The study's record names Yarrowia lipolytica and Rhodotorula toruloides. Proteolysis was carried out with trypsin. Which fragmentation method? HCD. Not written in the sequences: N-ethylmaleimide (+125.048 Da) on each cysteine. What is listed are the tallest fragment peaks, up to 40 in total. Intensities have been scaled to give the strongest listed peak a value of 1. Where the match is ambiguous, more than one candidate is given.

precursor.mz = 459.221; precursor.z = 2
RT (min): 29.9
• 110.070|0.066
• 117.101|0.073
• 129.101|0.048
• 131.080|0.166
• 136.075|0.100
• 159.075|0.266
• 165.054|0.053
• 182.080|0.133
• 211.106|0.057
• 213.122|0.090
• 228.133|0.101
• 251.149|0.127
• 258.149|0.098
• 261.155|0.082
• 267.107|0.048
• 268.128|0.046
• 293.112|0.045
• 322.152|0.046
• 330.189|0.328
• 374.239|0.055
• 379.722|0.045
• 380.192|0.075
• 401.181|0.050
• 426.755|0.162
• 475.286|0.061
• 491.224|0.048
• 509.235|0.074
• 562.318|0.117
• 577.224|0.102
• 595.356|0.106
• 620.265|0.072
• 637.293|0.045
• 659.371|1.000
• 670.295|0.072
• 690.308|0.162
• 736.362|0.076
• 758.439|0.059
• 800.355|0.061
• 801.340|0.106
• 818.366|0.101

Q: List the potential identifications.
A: VQLHEEY
ID confidence: 0.98

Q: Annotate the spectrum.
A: immonium H 110.070, immonium Y 136.075, y_1 182.080, b_2-NH3 211.106, b_2 228.133, y_2-H2O 293.112, int(LHE) 380.192, int(LHEE) 509.235, y_4 577.224, y_5 690.308, b_6 736.362, y_6-H2O 800.355, y_6-NH3 801.340, y_6 818.366

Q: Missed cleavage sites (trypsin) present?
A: No missed sites.